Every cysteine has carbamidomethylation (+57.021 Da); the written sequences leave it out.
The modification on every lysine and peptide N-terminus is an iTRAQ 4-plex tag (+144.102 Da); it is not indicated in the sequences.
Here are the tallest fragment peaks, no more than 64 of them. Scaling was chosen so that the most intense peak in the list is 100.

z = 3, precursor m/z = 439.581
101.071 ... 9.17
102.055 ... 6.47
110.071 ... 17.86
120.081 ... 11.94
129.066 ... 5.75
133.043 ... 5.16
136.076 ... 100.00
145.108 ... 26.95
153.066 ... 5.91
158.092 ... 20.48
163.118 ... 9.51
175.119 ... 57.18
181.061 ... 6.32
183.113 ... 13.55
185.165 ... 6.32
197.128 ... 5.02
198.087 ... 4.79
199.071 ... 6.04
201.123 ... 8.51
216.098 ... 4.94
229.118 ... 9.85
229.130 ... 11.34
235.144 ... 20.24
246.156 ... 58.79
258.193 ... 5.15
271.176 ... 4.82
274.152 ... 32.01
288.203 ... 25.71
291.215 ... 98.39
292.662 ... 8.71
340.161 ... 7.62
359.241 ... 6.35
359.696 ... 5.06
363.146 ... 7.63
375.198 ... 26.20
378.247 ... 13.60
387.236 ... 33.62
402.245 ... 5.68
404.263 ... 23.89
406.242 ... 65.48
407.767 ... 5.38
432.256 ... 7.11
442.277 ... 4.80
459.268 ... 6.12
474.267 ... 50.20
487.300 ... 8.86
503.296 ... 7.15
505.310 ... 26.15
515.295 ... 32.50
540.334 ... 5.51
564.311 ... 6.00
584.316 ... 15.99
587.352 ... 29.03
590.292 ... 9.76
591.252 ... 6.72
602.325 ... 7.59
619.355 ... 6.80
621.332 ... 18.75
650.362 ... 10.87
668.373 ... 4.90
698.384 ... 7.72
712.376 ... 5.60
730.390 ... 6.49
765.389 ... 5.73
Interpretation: ELQSQIVEAR (0.99)
Modifications: only the fixed ones | Share of listed intensity explained: 41% | Bond coverage: 9 of 9 | From protein: Dolichol-phosphate mannosyltransferase subunit 3 (Dpm3, Q9D1Q4) | Location: 73-82
Labelled peaks: 101.071: Imm-Q | 102.055: Imm-E | 145.108: whole tag | 158.092: y1-NH3 | 175.119: y1 | 229.130: y2-NH3 | 246.156: y2 | 274.152: b1 | 359.241: a2 | 375.198: y3 | 387.236: b2 | 474.267: y4 | 487.300: a3 | 515.295: b3 | 584.316: b4-H2O | 587.352: y5 | 602.325: b4 | 698.384: y6-NH3 | 712.376: b5-H2O | 730.390: b5

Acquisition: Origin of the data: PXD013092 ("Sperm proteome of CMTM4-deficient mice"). Sampled organism(s): Mus musculus. Experimental condition: material: sperm; itraq mix: Cmtm4 knockout and wild type. The digesting enzyme was trypsin. Spectra from Q Exactive.